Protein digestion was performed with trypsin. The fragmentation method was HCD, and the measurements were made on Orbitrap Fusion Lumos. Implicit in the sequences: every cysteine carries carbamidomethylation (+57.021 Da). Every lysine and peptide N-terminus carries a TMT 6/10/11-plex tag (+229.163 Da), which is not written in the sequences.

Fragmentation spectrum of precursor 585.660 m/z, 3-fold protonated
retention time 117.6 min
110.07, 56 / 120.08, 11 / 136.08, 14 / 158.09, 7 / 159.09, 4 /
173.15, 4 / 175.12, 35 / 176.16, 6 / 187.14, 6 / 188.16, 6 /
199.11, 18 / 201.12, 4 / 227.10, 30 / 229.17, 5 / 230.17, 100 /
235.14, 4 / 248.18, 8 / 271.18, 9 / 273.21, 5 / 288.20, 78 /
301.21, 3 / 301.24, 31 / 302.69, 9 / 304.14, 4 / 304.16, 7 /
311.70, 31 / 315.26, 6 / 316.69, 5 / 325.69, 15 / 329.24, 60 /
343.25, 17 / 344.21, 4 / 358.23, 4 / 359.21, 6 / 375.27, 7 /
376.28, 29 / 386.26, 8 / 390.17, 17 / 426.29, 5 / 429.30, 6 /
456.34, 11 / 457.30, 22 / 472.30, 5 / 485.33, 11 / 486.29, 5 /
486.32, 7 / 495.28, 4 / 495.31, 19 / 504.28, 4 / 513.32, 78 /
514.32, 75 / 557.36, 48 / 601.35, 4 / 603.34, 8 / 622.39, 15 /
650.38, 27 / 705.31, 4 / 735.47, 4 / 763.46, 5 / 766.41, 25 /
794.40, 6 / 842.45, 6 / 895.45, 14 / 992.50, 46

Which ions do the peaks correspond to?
{"immonium H": 110.07, "immonium Y": 136.08, "y1-NH3": 158.09, "y1": 175.12, "internal-PE-CO": 199.11, "internal-VT": 201.12, "internal-PE": 227.10, "whole tag": 230.17, "y2-NH3": 271.18, "y2": 288.20, "a1": 301.24, "b4-H2O++": 316.69, "b4++": 325.69, "b1": 329.24, "internal-PEY": 390.17, "b2": 426.29, "a3": 485.33, "b7++": 495.28, "b3-H2O": 495.31, "y4": 504.28, "b3": 513.32, "y5": 603.34, "a4": 622.39, "b4": 650.38, "internal-PEYVTD": 705.31, "a5": 735.47, "b5": 763.46, "y6": 766.41, "y7": 895.45, "y8": 992.50}

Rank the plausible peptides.
VPSHLPEYVTDLR - confident

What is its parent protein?
Slit homolog 3 protein (SLIT3, F1RR92), residues 706 to 718 (shared; other genes: 20).

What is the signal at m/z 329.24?
It is b1 at m/z 329.24: the first residue (V), charge 1+.

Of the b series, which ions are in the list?
b1, b2, b3, b4, b5 and b7.

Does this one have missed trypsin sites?
No, none.